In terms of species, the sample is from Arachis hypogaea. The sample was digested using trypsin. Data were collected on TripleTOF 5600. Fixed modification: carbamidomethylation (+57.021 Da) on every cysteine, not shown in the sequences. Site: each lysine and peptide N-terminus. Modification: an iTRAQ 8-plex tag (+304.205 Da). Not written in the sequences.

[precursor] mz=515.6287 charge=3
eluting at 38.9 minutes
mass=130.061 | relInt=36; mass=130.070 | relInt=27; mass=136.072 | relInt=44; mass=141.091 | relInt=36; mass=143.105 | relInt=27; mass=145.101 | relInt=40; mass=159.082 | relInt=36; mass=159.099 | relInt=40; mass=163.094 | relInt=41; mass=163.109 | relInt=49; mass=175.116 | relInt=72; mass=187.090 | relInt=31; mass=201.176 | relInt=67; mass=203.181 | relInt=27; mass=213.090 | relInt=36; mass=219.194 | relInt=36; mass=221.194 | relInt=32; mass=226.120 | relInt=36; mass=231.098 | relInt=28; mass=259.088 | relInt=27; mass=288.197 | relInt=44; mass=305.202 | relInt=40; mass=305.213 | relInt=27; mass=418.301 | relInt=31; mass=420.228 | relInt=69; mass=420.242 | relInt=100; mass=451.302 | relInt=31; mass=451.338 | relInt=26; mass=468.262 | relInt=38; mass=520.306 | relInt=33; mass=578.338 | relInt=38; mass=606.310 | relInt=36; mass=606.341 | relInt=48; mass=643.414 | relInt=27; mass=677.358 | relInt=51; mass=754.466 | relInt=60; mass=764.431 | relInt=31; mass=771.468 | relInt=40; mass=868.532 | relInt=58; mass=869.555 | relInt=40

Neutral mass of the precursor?
1543.864 Da, the result of (m/z minus 1.00728) times 3.

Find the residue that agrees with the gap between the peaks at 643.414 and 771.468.
The residue mass of glutamine (Q) is 128.059, which matches the gap of 128.054.

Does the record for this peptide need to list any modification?
No reportable modification.

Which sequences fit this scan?
DWAPQLEILR
Certainty: 99%

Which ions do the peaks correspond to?
* 420.242 = b1
* 175.116 = y1
* 868.532 = y7
* 677.358 = b3
* 771.468 = y6
* 606.310 = b2
* 305.213 = whole tag
* 643.414 = y5

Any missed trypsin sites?
None were missed.

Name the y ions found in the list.
y1, y5, y6 and y7.